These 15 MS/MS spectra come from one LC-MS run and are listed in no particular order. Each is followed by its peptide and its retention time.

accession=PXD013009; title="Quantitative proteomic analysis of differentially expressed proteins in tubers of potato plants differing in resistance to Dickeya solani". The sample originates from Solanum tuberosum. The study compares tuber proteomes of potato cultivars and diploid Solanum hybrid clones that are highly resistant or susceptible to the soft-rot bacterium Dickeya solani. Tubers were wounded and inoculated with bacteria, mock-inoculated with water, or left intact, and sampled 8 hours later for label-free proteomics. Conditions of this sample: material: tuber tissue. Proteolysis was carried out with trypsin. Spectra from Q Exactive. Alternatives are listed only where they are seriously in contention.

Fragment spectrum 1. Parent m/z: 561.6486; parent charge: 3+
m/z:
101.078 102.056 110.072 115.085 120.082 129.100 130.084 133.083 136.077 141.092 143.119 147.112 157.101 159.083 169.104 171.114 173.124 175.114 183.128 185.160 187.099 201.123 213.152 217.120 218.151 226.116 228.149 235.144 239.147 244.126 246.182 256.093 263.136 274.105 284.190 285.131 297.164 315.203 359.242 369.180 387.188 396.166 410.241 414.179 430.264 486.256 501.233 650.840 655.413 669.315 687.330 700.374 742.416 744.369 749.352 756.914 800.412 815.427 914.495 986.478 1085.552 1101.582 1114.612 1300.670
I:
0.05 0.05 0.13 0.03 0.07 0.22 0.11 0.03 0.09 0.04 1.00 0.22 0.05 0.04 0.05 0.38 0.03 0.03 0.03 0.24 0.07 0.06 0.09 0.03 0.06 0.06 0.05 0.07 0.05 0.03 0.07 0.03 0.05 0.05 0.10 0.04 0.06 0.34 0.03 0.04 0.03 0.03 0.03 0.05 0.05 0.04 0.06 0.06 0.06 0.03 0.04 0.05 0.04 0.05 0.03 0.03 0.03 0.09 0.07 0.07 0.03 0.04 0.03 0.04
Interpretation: AVLVGESLVKQEDPAK
How sure: 0.99
Fragment annotation: 143.119 [a(2)+] | 171.114 [b(2)+] | 315.203 [y(3)+] | 147.112 [y(1)+] | 815.427 [y(7)+] | 914.495 [y(8)+] | 218.151 [y(2)+] | 650.840 [y(12)++] | 501.233 [int(KQED)] | 201.123 [y(2)-NH3+] | 274.105 [int(GES)] | 102.056 [immonium E] | 700.374 [y(13)++] | 687.330 [y(6)+] | 1300.670 [y(12)+] | 387.188 [int(GESL)] | 1114.612 [y(10)+] | 256.093 [int(GES-H2O)] | 756.914 [y(14)++] | 669.315 [y(6)-H2O+]
tR = 62.4 min

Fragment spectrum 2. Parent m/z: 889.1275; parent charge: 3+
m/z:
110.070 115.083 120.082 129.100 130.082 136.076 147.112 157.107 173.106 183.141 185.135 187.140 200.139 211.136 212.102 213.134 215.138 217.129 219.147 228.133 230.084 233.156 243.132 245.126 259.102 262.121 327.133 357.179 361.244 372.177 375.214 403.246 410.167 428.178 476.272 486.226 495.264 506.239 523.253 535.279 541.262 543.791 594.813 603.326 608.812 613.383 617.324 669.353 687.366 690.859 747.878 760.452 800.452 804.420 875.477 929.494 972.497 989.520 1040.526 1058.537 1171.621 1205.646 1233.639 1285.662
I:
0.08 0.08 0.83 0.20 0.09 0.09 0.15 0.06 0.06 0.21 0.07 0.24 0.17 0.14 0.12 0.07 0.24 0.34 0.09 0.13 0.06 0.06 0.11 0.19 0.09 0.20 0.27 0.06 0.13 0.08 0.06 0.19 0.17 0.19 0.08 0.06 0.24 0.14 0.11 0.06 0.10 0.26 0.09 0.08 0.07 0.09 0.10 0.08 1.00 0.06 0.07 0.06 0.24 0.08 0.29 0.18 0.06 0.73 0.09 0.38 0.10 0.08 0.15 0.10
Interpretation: FVRPIFDNPFFNIEELPNDTIK
How sure: 0.99
Fragment annotation: 687.366 [y(6)+] | 120.082 [immonium F] | 989.520 [b(8)+] | 1058.537 [y(9)+] | 875.477 [b(7)+] | 327.133 [int(DNP)] | 543.791 [b(9)++] | 800.452 [y(7)+] | 495.264 [b(8)++] | 215.138 [int(TI)] | 262.121 [int(FN)] | 428.178 [int(PNDT)] | 403.246 [b(3)+] | 929.494 [y(8)+] | 200.139 [int(NI-CO)] | 1233.639 [b(10)+] | 147.112 [y(1)+] | 506.239 [int(NPFF)] | 361.244 [y(3)+] | 228.133 [int(NI)] | 212.102 [int(NP)] | 243.132 [int(IE)] | 1285.662 [y(11)+] | 541.262 [int(PNDTI)] | 617.324 [b(10)++] | 1171.621 [y(10)+] | 613.383 [b(5)+] | 1040.526 [y(9)-H2O+] | 219.147 [a(2)+] | 669.353 [y(6)-H2O+] | 476.272 [y(4)+] | 1205.646 [a(10)+] | 804.420 [b(13)++] | 372.177 [int(IEE)] | 747.878 [b(12)++] | 608.812 [b(10)-NH3++] | 535.279 [b(9)-NH3++] | 972.497 [b(8)-NH3+] | 690.859 [b(11)++] | 760.452 [b(6)+] | 357.179 [int(NIE)]
tR = 133.9 min

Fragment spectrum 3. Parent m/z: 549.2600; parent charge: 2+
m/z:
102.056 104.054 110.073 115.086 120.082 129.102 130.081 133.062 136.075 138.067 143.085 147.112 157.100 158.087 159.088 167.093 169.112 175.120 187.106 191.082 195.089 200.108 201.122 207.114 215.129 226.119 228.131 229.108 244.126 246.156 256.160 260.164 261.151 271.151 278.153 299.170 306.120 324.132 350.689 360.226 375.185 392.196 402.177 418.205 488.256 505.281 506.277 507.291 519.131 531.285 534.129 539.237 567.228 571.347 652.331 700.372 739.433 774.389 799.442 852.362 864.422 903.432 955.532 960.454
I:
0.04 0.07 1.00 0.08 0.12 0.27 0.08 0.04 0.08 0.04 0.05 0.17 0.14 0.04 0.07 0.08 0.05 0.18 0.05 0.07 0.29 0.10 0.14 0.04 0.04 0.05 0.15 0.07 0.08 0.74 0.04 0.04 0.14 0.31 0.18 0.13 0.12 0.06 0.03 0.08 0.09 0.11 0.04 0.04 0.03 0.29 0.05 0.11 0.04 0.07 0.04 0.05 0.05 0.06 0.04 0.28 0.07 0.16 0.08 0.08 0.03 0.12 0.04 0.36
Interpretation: HGEGWIGDAR
How sure: 0.99
Fragment annotation: 110.073 [immonium H] | 246.156 [y(2)+] | 960.454 [y(9)+] | 195.089 [b(2)+] | 175.120 [y(1)+] | 774.389 [y(7)+] | 903.432 [y(8)+] | 306.120 [b(3)-H2O+] | 852.362 [b(8)+] | 167.093 [a(2)+] | 531.285 [y(5)+] | 324.132 [b(3)+] | 539.237 [a(5)+] | 567.228 [b(5)+] | 418.205 [y(4)+] | 102.056 [immonium E]
tR = 34.5 min

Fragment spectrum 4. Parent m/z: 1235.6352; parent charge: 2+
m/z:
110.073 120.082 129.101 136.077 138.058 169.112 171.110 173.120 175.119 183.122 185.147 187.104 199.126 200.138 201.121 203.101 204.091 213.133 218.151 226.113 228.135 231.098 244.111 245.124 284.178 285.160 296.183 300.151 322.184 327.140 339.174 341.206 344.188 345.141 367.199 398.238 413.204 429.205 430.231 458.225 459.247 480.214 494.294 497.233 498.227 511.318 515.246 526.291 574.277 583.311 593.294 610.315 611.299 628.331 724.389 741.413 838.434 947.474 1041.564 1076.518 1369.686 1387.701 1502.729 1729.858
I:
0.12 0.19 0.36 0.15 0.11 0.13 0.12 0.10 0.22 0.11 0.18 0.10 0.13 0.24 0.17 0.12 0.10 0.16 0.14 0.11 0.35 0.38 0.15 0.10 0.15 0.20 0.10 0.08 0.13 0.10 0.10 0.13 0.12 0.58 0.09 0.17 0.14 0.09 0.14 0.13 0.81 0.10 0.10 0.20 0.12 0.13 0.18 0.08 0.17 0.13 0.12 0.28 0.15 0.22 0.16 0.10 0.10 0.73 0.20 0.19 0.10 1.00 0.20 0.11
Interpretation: TENIGLLNLDPTLEPYLDHFR
How sure: 0.99
Fragment annotation: 1387.701 [y(11)+] | 459.247 [y(3)+] | 947.474 [y(7)+] | 345.141 [b(3)+] | 231.098 [b(2)+] | 228.135 [int(NI)] | 610.315 [b(6)-H2O+] | 200.138 [int(NI-CO)] | 628.331 [b(6)+] | 175.119 [y(1)+] | 1502.729 [y(12)+] | 497.233 [b(5)-H2O+] | 1076.518 [y(8)+] | 120.082 [immonium F] | 515.246 [b(5)+] | 574.277 [y(4)+] | 398.238 [int(NIGL)] | 724.389 [b(7)-NH3+] | 611.299 [b(6)-NH3+] | 136.077 [immonium Y] | 430.231 [a(4)+] | 322.184 [y(2)+] | 458.225 [b(4)+] | 203.101 [a(2)+] | 110.073 [immonium H] | 1729.858 [y(14)+] | 741.413 [b(7)+] | 838.434 [b(8)-NH3+] | 1369.686 [y(11)-H2O+]
tR = 130.4 min

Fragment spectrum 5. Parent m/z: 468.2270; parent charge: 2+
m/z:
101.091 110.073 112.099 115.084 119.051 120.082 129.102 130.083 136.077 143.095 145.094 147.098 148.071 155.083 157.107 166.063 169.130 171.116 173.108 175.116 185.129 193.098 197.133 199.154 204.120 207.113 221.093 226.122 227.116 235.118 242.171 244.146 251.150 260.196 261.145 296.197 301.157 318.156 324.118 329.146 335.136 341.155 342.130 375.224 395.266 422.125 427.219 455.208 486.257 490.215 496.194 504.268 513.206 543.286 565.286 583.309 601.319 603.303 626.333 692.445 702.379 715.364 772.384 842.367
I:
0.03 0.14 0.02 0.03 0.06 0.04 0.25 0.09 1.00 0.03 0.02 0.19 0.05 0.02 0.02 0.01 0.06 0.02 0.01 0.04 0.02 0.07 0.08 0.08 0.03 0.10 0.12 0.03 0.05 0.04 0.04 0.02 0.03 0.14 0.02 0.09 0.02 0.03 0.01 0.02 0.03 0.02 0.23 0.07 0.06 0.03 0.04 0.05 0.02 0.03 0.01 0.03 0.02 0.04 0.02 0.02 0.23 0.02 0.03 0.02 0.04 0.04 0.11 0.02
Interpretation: YGNPEDLK
How sure: 0.99
Fragment annotation: 136.077 [immonium Y] | 129.102 [y(1)-H2O+] | 342.130 [int(PED)] | 601.319 [y(5)+] | 260.196 [y(2)+] | 221.093 [b(2)+] | 772.384 [y(7)+] | 193.098 [a(2)+] | 375.224 [y(3)+] | 715.364 [y(6)+] | 504.268 [y(4)+] | 335.136 [b(3)+] | 583.309 [y(5)-H2O+] | 486.257 [y(4)-H2O+] | 324.118 [int(PED-H2O)]
tR = 30.9 min

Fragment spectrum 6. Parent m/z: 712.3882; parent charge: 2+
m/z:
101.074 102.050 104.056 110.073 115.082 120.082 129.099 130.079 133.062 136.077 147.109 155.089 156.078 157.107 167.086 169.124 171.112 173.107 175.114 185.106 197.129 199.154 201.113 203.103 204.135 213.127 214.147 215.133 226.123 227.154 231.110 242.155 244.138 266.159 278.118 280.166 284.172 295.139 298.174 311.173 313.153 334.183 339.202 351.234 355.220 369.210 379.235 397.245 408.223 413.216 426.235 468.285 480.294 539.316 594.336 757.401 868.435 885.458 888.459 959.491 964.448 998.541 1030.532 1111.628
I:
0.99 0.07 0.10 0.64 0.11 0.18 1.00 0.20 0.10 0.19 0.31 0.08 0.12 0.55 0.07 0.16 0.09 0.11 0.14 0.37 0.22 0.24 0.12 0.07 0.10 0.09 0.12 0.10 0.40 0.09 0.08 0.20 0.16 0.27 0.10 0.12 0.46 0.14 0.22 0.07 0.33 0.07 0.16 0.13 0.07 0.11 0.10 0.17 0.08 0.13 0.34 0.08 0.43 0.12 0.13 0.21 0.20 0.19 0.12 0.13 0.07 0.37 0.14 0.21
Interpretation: SPQLLQYNPVHK
How sure: 0.99
Fragment annotation: 110.073 [immonium H] | 284.172 [y(2)+] | 480.294 [y(4)+] | 998.541 [y(8)+] | 426.235 [b(4)+] | 313.153 [b(3)+] | 266.159 [y(2)-H2O+] | 757.401 [y(6)+] | 1111.628 [y(9)+] | 868.435 [y(7)-NH3+] | 885.458 [y(7)+] | 136.077 [immonium Y] | 339.202 [int(PQL)] | 295.139 [b(3)-H2O+] | 594.336 [y(5)+] | 539.316 [b(5)+] | 408.223 [b(4)-H2O+] | 311.173 [int(NPV)]
tR = 59.5 min

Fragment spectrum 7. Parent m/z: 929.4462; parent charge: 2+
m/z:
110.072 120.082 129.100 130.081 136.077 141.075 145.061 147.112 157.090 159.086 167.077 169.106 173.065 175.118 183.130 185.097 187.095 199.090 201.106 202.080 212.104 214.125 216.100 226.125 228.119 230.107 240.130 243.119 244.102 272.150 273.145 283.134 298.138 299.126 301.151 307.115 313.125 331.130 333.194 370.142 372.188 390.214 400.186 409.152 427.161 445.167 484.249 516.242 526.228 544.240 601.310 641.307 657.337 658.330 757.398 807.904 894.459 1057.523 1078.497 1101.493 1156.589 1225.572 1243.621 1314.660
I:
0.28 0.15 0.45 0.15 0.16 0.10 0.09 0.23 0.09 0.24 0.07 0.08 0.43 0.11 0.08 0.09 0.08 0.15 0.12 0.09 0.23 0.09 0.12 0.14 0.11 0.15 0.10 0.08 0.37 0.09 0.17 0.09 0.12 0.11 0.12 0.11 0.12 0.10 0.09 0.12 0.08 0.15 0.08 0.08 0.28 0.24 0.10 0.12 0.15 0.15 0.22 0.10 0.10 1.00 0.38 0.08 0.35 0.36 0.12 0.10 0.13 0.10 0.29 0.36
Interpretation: DGASGGVASVYHVGPNGWK
How sure: 0.99
Fragment annotation: 658.330 [y(6)+] | 757.398 [y(7)+] | 1314.660 [y(12)+] | 1057.523 [y(9)+] | 894.459 [y(8)+] | 1243.621 [y(11)+] | 427.161 [b(6)-H2O+] | 110.072 [immonium H] | 445.167 [b(6)+] | 212.104 [int(PN)] | 147.112 [y(1)+] | 601.310 [y(5)+] | 136.077 [immonium Y] | 526.228 [b(7)-H2O+] | 544.240 [b(7)+] | 390.214 [y(3)+] | 1156.589 [y(10)+] | 216.100 [a(3)+] | 301.151 [int(SGGV)] | 516.242 [a(7)+] | 641.307 [y(6)-NH3+] | 1101.493 [b(12)+] | 145.061 [a(2)+] | 333.194 [y(2)+] | 807.904 [y(16)++]
tR = 67.4 min

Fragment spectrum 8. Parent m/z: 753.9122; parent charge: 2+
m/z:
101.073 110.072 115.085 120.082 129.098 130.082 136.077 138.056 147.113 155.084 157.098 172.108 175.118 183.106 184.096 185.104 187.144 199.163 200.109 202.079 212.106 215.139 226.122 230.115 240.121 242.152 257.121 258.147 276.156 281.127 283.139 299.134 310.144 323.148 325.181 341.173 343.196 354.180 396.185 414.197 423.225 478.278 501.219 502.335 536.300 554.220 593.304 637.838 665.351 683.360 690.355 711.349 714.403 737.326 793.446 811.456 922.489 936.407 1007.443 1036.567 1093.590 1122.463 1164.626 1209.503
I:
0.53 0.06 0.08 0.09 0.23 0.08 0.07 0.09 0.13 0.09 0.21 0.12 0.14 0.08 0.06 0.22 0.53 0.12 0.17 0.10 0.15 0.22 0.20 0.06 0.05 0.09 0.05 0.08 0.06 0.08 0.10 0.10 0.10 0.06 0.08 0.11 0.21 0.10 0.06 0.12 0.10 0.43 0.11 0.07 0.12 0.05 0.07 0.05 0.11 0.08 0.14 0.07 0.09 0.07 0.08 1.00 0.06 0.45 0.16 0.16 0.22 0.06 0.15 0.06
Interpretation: TLQAGPQPPDLLEK
How sure: 0.99
Fragment annotation: 811.456 [y(7)+] | 187.144 [a(2)+] | 1093.590 [y(10)+] | 215.139 [b(2)+] | 343.196 [b(3)+] | 1036.567 [y(9)+] | 1164.626 [y(11)+] | 147.113 [y(1)+] | 665.351 [int(PPDLLE)] | 283.139 [int(GPQ)] | 354.180 [int(QAGP)] | 423.225 [int(PPDL)] | 714.403 [y(6)+] | 793.446 [y(7)-H2O+] | 258.147 [y(2)-H2O+] | 922.489 [y(8)-NH3+] | 276.156 [y(2)+] | 637.838 [y(12)-H2O++]
Apparently also in the isolation window: SPNSDAPC(mmts)PDGVFR (2+, m/z 754.32): 175.118 [y(1)+] | 299.134 [b(3)+] | 478.278 [y(4)+] | 593.304 [y(5)+] | 690.355 [y(6)+] | 936.407 [y(8)+] | 1007.443 [y(9)+] | 1122.463 [y(10)+] | 1209.503 [y(11)+]
tR = 69.4 min

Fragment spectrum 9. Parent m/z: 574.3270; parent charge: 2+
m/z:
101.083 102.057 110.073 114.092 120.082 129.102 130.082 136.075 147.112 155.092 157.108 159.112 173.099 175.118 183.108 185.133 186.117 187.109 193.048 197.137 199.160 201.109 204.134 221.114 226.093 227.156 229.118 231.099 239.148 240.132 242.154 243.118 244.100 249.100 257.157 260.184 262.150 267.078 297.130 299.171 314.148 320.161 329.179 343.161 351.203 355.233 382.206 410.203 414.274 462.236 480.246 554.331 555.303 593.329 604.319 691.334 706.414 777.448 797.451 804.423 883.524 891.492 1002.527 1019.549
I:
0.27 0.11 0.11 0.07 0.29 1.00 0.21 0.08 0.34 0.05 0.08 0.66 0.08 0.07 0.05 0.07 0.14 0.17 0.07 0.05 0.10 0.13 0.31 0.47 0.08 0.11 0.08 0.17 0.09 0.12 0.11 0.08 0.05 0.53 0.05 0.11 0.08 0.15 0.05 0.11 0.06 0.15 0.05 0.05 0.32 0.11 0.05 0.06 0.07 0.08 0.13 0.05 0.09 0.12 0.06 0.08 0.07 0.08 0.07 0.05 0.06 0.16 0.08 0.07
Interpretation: KQNALLEFGK
How sure: 0.99
Fragment annotation: 129.102 [y(1)-H2O+] | 147.112 [y(1)+] | 351.203 [y(3)+] | 204.134 [y(2)+] | 120.082 [immonium F] | 187.109 [y(2)-NH3+] | 891.492 [y(8)+] | 480.246 [y(4)+] | 593.329 [y(5)+] | 240.132 [b(2)-NH3+] | 299.171 [int(NAL)] | 239.148 [b(2)-H2O+] | 1002.527 [y(9)-NH3+] | 462.236 [y(4)-H2O+] | 777.448 [y(7)+] | 1019.549 [y(9)+] | 706.414 [y(6)+] | 797.451 [b(7)+] | 257.157 [b(2)+]
tR = 53.6 min

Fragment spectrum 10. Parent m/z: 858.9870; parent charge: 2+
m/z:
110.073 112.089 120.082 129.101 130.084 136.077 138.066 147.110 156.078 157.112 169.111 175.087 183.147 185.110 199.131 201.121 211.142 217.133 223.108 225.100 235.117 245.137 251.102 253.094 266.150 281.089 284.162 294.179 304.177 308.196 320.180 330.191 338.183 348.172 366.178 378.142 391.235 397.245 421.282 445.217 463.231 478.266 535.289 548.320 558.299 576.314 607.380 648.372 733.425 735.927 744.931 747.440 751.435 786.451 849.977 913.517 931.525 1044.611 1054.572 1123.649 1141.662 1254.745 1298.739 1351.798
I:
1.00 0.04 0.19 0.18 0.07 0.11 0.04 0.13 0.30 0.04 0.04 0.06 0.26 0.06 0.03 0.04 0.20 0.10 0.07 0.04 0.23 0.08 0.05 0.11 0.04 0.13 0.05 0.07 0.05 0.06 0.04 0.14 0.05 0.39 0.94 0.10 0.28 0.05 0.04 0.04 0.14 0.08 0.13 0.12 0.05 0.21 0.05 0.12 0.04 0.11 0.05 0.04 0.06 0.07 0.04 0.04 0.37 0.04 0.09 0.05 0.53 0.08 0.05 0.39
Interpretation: LDHPLPLPSVLGSPFK
How sure: 0.99
Fragment annotation: 110.073 [immonium H] | 366.178 [b(3)+] | 1141.662 [y(11)+] | 1351.798 [y(13)+] | 931.525 [y(9)+] | 391.235 [y(3)+] | 183.147 [int(PL-CO)] | 235.117 [int(HP)] | 576.314 [b(5)+] | 211.142 [int(PL)] | 120.082 [immonium F] | 129.101 [y(1)-H2O+] | 463.231 [b(4)+] | 535.289 [y(5)+] | 147.110 [y(1)+] | 548.320 [a(5)+] | 648.372 [y(6)+] | 253.094 [int(DH)] | 735.927 [y(14)-H2O++] | 1254.745 [y(12)+] | 478.266 [y(4)+] | 786.451 [b(7)+] | 294.179 [y(2)+] | 130.084 [y(1)-NH3+] | 308.196 [int(PLP)] | 558.299 [b(5)-H2O+] | 338.183 [a(3)+] | 284.162 [int(PSV)] | 607.380 [int(PLPSVL)] | 1123.649 [y(11)-H2O+] | 397.245 [int(LPSV)] | 744.931 [y(14)++] | 421.282 [int(PLPL)] | 266.150 [int(PSV-H2O)] | 445.217 [b(4)-H2O+] | 913.517 [y(9)-H2O+] | 201.121 [a(2)+] | 1044.611 [y(10)+] | 849.977 [p-H2O++] | 225.100 [int(DH-CO)] | 747.440 [y(7)+]
tR = 107.0 min

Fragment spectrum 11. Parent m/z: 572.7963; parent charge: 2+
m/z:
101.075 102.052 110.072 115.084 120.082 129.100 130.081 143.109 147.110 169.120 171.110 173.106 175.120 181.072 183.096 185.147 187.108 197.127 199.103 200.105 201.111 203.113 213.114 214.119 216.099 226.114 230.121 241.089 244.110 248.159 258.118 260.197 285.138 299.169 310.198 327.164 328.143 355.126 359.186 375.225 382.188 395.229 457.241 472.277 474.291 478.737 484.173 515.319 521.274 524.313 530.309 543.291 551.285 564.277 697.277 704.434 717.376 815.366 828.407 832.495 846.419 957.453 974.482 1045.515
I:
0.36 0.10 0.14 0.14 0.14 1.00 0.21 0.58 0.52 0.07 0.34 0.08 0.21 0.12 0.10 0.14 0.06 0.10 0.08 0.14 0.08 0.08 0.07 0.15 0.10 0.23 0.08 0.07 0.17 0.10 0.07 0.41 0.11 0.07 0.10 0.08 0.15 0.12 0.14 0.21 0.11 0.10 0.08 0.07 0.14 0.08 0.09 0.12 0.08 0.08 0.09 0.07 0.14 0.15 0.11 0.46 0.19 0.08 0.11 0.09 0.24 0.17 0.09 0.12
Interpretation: VAQENEVDLK
How sure: 0.99
Fragment annotation: 129.100 [y(1)-H2O+] | 260.197 [y(2)+] | 171.110 [b(2)+] | 846.419 [y(7)+] | 375.225 [y(3)+] | 717.376 [y(6)+] | 957.453 [y(8)-NH3+] | 564.277 [p-NH3++] | 474.291 [y(4)+] | 359.186 [y(6)++] | 1045.515 [y(9)+] | 828.407 [y(7)-H2O+] | 974.482 [y(8)+] | 478.737 [y(8)-H2O++] | 299.169 [b(3)+]
tR = 32.3 min

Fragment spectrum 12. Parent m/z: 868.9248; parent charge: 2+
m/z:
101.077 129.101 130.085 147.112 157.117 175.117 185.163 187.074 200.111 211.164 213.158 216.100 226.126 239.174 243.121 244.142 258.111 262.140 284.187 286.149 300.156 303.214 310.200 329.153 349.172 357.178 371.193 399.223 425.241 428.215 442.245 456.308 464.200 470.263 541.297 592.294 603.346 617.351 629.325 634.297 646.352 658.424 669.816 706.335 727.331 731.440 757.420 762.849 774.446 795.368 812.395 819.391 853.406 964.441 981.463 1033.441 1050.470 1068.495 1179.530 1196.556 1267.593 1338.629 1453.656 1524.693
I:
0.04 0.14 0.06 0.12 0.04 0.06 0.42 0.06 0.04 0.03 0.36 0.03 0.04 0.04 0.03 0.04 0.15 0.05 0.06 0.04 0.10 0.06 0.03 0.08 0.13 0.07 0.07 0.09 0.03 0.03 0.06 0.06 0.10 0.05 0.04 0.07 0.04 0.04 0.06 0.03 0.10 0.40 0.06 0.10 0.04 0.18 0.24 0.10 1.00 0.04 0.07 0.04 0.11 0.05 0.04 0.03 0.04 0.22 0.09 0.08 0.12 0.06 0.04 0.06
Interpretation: VLADAAQSQFNKDSDK
How sure: 0.99
Fragment annotation: 185.163 [a(2)+] | 213.158 [b(2)+] | 1068.495 [y(9)+] | 129.101 [y(1)-H2O+] | 349.172 [y(3)+] | 1267.593 [y(11)+] | 147.112 [y(1)+] | 853.406 [y(7)+] | 464.200 [y(4)+] | 300.156 [int(LAD)] | 706.335 [y(6)+] | 762.849 [y(14)++] | 1179.530 [y(10)-NH3+] | 399.223 [b(4)+] | 1196.556 [y(10)+] | 371.193 [int(LADA)] | 592.294 [y(5)+] | 1524.693 [y(14)+] | 669.816 [y(12)++] | 130.085 [y(1)-NH3+] | 1338.629 [y(12)+] | 262.140 [y(2)+] | 470.263 [b(5)+] | 964.441 [y(8)-NH3+] | 819.391 [y(15)++] | 1453.656 [y(13)+] | 727.331 [y(13)++] | 981.463 [y(8)+] | 541.297 [b(6)+] | 216.100 [int(QS)] | 634.297 [y(11)++]
tR = 38.9 min

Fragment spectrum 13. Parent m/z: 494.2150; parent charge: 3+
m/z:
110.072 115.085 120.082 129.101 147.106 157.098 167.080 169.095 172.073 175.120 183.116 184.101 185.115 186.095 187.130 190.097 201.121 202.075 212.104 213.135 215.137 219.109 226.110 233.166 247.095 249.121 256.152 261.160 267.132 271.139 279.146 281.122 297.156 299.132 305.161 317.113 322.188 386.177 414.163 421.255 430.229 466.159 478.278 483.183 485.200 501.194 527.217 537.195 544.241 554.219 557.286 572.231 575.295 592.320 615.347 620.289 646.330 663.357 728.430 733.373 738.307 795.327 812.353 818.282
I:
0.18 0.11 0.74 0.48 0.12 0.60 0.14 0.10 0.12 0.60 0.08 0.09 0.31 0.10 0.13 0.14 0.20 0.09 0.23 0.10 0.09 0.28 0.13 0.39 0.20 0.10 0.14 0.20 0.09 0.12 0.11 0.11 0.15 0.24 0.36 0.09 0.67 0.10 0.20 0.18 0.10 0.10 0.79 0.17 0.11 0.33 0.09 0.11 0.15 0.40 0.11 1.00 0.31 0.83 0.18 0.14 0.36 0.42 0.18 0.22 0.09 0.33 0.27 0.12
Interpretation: SPNSDAPC(mmts)ANGVFR
How sure: 0.98
Fragment annotation: 572.231 [b(6)+] | 592.320 [y(5)+] | 478.278 [y(4)+] | 120.082 [immonium F] | 322.188 [y(2)+] | 175.120 [y(1)+] | 157.098 [a(2)+] | 663.357 [y(6)+] | 554.219 [b(6)-H2O+] | 305.161 [y(2)-NH3+] | 646.330 [y(6)-NH3+] | 795.327 [y(7)-NH3+] | 501.194 [b(5)+] | 575.295 [y(5)-NH3+] | 812.353 [y(7)+] | 299.132 [b(3)+] | 212.104 [int(PN)] | 414.163 [int(PNSD)] | 421.255 [y(3)+] | 483.183 [b(5)-H2O+] | 167.080 [b(2)-H2O+] | 271.139 [a(3)+] | 818.282 [b(8)+] | 172.073 [int(NG)] | 281.122 [b(3)-H2O+] | 485.200 [int(PNSDA)] | 169.095 [int(AP)]
tR = 68.0 min

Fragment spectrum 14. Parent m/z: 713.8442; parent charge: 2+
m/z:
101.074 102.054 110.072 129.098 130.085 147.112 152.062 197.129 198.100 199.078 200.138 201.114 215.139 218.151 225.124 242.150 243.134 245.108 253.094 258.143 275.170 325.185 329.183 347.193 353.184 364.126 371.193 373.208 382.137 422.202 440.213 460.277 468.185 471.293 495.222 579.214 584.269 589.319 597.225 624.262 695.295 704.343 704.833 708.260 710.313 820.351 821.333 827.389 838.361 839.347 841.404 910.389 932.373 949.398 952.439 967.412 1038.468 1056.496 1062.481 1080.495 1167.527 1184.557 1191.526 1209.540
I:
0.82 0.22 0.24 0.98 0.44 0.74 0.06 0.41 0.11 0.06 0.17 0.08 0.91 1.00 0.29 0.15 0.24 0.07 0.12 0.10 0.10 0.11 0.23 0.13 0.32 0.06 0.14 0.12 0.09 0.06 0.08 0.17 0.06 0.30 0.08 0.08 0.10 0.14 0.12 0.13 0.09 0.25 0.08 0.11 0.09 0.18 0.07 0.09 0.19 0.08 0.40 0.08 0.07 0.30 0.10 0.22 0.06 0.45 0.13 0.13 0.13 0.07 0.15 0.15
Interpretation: ELQSQHDELEAK
How sure: 0.99
Fragment annotation: 218.151 [y(2)+] | 215.139 [a(2)+] | 147.112 [y(1)+] | 1056.496 [y(9)+] | 130.085 [y(1)-NH3+] | 841.404 [y(7)+] | 353.184 [b(3)-H2O+] | 949.398 [b(8)-H2O+] | 225.124 [b(2)-H2O+] | 704.343 [y(6)+] | 243.134 [b(2)+] | 110.072 [immonium H] | 329.183 [y(3)-H2O+] | 102.054 [a(1)+] | 967.412 [b(8)+] | 838.361 [b(7)+] | 200.138 [y(2)-H2O+] | 460.277 [y(4)+] | 242.150 [int(LQ)] | 1191.526 [b(10)-H2O+] | 1209.540 [b(10)+] | 371.193 [b(3)+] | 589.319 [y(5)+] | 1062.481 [b(9)-H2O+] | 347.193 [y(3)+] | 1167.527 [y(10)-NH3+] | 1080.495 [b(9)+] | 253.094 [int(HD)] | 952.439 [y(8)-NH3+] | 584.269 [y(10)-NH3++] | 382.137 [int(HDE)] | 495.222 [int(HDEL)] | 704.833 [p-H2O++] | 440.213 [b(4)-H2O+] | 1184.557 [y(10)+] | 364.126 [int(HDE-H2O)] | 468.185 [int(SQHD)]
tR = 25.6 min

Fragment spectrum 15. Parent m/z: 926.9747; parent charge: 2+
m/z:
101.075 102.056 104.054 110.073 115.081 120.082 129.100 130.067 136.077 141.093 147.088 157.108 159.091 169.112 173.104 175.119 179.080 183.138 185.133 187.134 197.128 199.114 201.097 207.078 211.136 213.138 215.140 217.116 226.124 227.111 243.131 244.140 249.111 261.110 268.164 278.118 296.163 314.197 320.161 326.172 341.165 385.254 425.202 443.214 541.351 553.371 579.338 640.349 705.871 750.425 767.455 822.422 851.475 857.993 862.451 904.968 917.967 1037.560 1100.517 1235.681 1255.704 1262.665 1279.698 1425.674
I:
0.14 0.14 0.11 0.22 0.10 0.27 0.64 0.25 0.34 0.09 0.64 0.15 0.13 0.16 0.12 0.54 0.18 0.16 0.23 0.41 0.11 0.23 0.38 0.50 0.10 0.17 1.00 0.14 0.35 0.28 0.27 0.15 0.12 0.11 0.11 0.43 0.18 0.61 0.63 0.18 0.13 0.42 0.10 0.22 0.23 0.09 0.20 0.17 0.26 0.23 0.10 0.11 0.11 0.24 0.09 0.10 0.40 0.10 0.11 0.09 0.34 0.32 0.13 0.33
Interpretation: ELAEMPQWTPERPLR
How sure: 0.99
Fragment annotation: 215.140 [a(2)+] | 175.119 [y(1)+] | 385.254 [y(3)+] | 917.967 [p-H2O++] | 1262.665 [y(10)-NH3+] | 243.131 [b(2)+] | 705.871 [y(11)++] | 541.351 [y(4)+] | 750.425 [y(6)-NH3+] | 443.214 [b(4)+] | 296.163 [b(3)-H2O+] | 640.349 [y(10)++] | 157.108 [y(1)-H2O+] | 102.056 [a(1)+] | 159.091 [immonium W] | 1279.698 [y(10)+] | 104.054 [immonium M] | 851.475 [y(7)-NH3+] | 1037.560 [y(8)-NH3+] | 767.455 [y(6)+] | 425.202 [b(4)-H2O+] | 862.451 [y(14)++]
tR = 80.7 min